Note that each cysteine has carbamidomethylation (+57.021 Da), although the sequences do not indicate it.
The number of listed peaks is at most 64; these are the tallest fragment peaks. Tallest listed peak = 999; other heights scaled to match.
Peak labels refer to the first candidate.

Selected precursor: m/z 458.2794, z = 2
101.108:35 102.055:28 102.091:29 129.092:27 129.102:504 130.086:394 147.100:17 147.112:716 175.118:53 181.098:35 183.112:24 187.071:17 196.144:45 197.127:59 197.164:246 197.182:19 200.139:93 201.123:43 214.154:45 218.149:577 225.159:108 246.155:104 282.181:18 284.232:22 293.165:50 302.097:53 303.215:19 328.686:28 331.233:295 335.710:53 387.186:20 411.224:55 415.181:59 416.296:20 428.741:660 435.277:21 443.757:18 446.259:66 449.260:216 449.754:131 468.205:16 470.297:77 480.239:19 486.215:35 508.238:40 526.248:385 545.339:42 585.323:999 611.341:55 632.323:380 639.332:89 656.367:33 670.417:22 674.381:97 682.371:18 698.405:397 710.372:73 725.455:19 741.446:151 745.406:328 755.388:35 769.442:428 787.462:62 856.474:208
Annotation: 147.112 = y1+ +K; 218.149 = y2+ +A; 331.233 = y3+ +I; 446.259 = y4+ +D; 470.297 = b4+; 585.323 = b5+ +D; 293.165 = b5++; 698.405 = b6+ +I; 769.442 = b7+ +A; 129.102 = y1-H2O+; 130.086 = y1-NH3+; 200.139 = y2-H2O+; 201.123 = y2-NH3+; 328.686 = y6-H2O++; 225.159 = b2-NH3+; 101.108 = a1+; 741.446 = a7+
Peptide: KLN(deam)LDIAK
Probability: 95%
Modified residues: deamidation on N3
Elemental formula: C41H74N10O13
Theoretical neutral mass: 914.5437 Da
Explained intensity: 55%
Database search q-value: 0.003
Precursor neutral mass: 914.544 Da
Stretches of unproven order: K1-L4

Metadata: Biological source: Marchantia polymorpha. Experimental condition: run type: fraction series; material: thallus with rhizoids; pooled conditions: Tak-1, Tak-2, Mpfer-1, Mpmri-1; extract: strong cation exchange fractionation; fraction: SCX fraction 8. Cleavage enzyme: trypsin. Note that the data were acquired on Q Exactive Plus with HCD fragmentation.